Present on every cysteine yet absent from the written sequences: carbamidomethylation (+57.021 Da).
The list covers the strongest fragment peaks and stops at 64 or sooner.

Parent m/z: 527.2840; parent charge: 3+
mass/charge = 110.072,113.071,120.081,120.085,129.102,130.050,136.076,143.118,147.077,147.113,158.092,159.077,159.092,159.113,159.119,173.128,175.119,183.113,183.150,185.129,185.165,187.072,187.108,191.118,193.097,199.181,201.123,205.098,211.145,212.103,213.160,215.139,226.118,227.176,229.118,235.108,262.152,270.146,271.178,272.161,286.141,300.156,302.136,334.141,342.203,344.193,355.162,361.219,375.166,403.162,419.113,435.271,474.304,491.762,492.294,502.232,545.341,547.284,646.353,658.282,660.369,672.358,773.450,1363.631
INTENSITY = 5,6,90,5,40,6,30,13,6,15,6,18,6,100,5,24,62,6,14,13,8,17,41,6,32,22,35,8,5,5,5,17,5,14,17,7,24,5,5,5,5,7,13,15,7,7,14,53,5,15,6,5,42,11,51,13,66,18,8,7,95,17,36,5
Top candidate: SVDAFSSLLDAISVR (confidence 99%)
Mods: none
Chemical formula: C69H114N18O24
Precursor mass error: +3.1 ppm
Matched intensity: 67%
Backbone bonds with an ion: 8 of 14
Residues the ladder does not order: S1-V2, A4-L8, S13-V14
Ion assignments: 175.119 is y1; 361.219 is y3; 474.304 is y4; 545.341 is y5; 660.369 is y6; 773.450 is y7; 187.108 is b2; 302.136 is b3; 158.092 is y1-NH3; 344.193 is y3-NH3; 355.162 is b4-H2O; 502.232 is b5-H2O; 159.113 is a2; 159.077 is int. DA-CO; 173.128 is int. SL-CO; 183.113 is int. SL-H2O; 185.129 is int. AI; 187.072 is int. DA; 199.181 is int. LL-CO; 201.123 is int. SL; 227.176 is int. LL; 229.118 is int. LD; 235.108 is int. FS; 272.161 is int. AIS; 286.141 is int. VDA; 300.156 is int. LDA; 334.141 is int. DAF; 342.203 is int. LLD; 120.081 is imm F

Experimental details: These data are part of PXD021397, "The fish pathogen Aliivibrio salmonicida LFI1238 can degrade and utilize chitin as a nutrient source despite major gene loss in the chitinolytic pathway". Sample source (organism): Aliivibrio salmonicida LFI1238. Recorded for this sample: strain: LFI1238; medium: minimal medium with 1% beta-chitin as sole carbon source; time: mid-exponential phase. Digestion was done with trypsin. Fragment spectra were generated by HCD and measured on Q Exactive.